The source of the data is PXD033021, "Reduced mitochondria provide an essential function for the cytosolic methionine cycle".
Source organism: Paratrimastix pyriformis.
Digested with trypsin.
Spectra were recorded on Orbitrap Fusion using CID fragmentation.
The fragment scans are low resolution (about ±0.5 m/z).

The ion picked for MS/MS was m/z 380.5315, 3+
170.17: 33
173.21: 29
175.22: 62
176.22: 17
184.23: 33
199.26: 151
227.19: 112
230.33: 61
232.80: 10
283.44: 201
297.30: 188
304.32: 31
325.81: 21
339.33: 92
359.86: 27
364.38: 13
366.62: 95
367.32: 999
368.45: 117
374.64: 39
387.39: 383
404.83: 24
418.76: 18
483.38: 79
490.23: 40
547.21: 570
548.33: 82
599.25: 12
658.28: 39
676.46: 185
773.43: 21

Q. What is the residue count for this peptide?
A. 7 amino acid residues.

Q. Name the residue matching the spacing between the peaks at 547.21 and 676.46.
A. The peaks are 129.25 apart, matching glutamate (E) with residue mass 129.04.

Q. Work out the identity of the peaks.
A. 175.22 = y1; 184.23 = b1^2; 297.30 = b3^2; 304.32 = y2; 325.81 = b4^2; 367.32 = b1; 368.45 = b1 13C; 374.64 = precursor-H2O^3; 387.39 = y6^2; 483.38 = b6^2; 490.23 = y3; 547.21 = y4; 548.33 = y4 13C; 658.28 = y5-H2O; 676.46 = y5; 773.43 = y6

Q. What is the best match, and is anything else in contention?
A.
1) (+229.16)-HPEGWER (confident)